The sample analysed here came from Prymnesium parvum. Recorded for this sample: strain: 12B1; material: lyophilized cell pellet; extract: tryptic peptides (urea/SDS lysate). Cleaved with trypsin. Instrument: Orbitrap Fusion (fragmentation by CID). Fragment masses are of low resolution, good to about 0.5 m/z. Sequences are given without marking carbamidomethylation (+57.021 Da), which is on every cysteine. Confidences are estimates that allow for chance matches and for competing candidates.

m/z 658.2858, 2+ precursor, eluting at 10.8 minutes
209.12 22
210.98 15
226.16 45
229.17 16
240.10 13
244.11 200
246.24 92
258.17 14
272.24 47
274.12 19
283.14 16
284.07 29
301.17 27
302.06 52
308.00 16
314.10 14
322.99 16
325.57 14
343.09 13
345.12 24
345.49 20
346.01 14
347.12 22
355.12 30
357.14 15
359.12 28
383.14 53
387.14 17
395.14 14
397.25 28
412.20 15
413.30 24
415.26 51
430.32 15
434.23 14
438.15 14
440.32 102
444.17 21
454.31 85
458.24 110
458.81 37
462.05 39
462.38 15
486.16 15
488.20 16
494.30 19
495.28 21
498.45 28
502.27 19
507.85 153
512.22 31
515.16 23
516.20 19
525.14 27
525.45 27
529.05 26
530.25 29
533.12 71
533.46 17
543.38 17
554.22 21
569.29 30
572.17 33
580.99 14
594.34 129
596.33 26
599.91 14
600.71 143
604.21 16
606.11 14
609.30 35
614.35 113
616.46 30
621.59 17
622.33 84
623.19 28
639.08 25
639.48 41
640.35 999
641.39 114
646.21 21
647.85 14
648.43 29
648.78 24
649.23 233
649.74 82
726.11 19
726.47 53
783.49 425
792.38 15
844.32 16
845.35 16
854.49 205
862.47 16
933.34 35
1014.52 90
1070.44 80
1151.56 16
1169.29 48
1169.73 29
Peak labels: 246.24 -> y2 | 454.31 -> y4 | 525.45 -> y5 | 639.48 -> y6 | 726.47 -> y7 | 783.49 -> y8 | 854.49 -> y9 | 1014.52 -> y10 | 507.85 -> y10^2+ | 600.71 -> y12^2+ | 302.06 -> b3 | 462.05 -> b4 | 533.12 -> b5 | 933.34 -> b10 | 1070.44 -> b11 | 622.33 -> y6-NH3 | 284.07 -> b3-H2O | 444.17 -> b4-H2O | 515.16 -> b5-H2O | 572.17 -> b6-H2O | 623.19 -> y6-NH3 M+1
Candidate: DGECAGSNAAHVK
Conf.: high
PTMs: only the fixed ones
Elemental formula: C51H82N18O21S
Precursor mass error: -4.0 ppm
Backbone bonds with an ion: 10 of 12
Observed mass: 1314.557 Da